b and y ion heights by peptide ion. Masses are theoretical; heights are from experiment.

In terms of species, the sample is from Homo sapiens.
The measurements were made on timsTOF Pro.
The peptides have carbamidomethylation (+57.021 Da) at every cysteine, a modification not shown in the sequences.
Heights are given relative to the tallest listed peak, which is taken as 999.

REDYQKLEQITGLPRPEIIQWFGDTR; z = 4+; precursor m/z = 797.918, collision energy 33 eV
276.167	999	y2
286.151	486	b2
401.178	506	b3
448.215	618	y4
467.243	576	b7²⁺
531.764	631	b8²⁺
564.241	541	b4
595.283	444	y5
595.794	430	b9²⁺
652.336	562	b10²⁺
692.300	715	b5
702.859	465	b11²⁺
731.370	763	b12²⁺
759.397	603	y12²⁺
781.363	375	y6
787.912	618	b13²⁺
807.923	812	y13²⁺
820.395	500	b6
892.976	853	y15²⁺
909.421	395	y7
933.479	465	b7
943.500	736	y16²⁺
1000.042	673	y17²⁺
1135.589	527	y9
1185.134	257	y20²⁺

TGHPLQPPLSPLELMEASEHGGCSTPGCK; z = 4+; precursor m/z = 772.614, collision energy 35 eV
366.195	481	b7²⁺
414.722	733	b8²⁺
461.218	385	y4
471.264	429	b9²⁺
506.272	444	b5
514.780	355	b10²⁺
634.331	999	b6
638.756	370	y12²⁺
649.297	533	y6
684.370	955	b13²⁺
731.383	555	b7
738.796	740	y14²⁺
804.316	577	y15²⁺
860.858	496	y16²⁺
923.371	392	y9
925.379	637	y17²⁺
941.520	459	b9
1028.552	703	b10
1030.448	592	y19²⁺
1276.505	577	y12
1347.542	318	y13

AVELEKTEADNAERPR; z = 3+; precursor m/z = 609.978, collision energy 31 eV
428.273	545	y3
542.282	495	b5
579.779	545	y10²⁺
600.791	917	b11²⁺
643.826	999	y11²⁺
708.347	834	y12²⁺
742.395	842	y6
764.889	636	y13²⁺
829.411	743	y14²⁺

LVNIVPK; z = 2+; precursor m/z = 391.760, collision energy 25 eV
244.166	944	y2
327.203	356	b3
343.234	581	y3
456.318	404	y4
570.361	999	y5
669.429	315	y6

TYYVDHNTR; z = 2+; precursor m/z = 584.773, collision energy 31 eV
265.118	695	b2
428.182	427	b3
527.250	355	b4
527.268	999	y4
642.277	775	b5
642.295	717	y5
741.364	290	y6
904.427	608	y7

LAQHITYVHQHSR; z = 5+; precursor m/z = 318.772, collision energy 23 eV
262.151	74	y2
399.210	454	y3
450.246	999	b4
527.268	462	y4
664.327	479	y5
763.396	586	y6
926.459	462	y7

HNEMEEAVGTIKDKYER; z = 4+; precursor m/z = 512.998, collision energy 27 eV
381.152	371	b3
467.225	676	y3
512.192	666	b4
555.301	999	y9²⁺
641.235	257	b5
710.347	932	y5
770.277	86	b6
838.442	714	y6
841.315	371	b7
1109.595	247	y9

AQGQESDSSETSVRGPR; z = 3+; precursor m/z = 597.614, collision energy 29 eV
257.124	235	b3
329.193	223	y3
385.183	426	b4
386.725	256	y7²⁺
451.246	146	y8²⁺
494.762	268	y9²⁺
514.226	235	b5
538.278	739	y10²⁺
595.792	357	y11²⁺
639.308	276	y12²⁺
703.829	223	y13²⁺
767.858	414	y14²⁺
796.369	999	y15²⁺
860.398	284	y16²⁺

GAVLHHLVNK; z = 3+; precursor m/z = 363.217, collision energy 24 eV
228.134	366	b3
360.224	380	y3
430.759	413	y7²⁺
471.269	440	b9²⁺
473.308	999	y4
480.293	746	y8²⁺
515.811	440	y9²⁺
610.367	393	y5
615.336	699	b6
747.426	340	y6

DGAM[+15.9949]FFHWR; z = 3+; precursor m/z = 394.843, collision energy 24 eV
249.632	999	y3²⁺
323.166	749	y4²⁺
361.198	764	y2
470.218	698	y6²⁺
498.257	595	y3
645.326	162	y4
792.394	330	y5

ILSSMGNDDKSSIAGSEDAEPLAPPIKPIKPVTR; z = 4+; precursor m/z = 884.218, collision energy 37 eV
314.207	647	b3
469.811	819	y8²⁺
472.288	604	y4
532.280	367	b5
600.383	474	y5
623.406	525	y11²⁺
658.924	424	y12²⁺
710.343	877	b14²⁺
763.993	999	y14²⁺
810.520	417	y7
828.514	647	y15²⁺
846.891	805	b17²⁺
864.033	913	y16²⁺
904.404	453	b18²⁺
921.546	316	y17²⁺
986.067	489	y18²⁺
1004.444	654	b20²⁺
1029.583	568	y19²⁺
1058.094	172	y20²⁺
1093.613	560	y21²⁺
1150.155	884	y22²⁺
1235.557	158	b12
1245.804	518	y11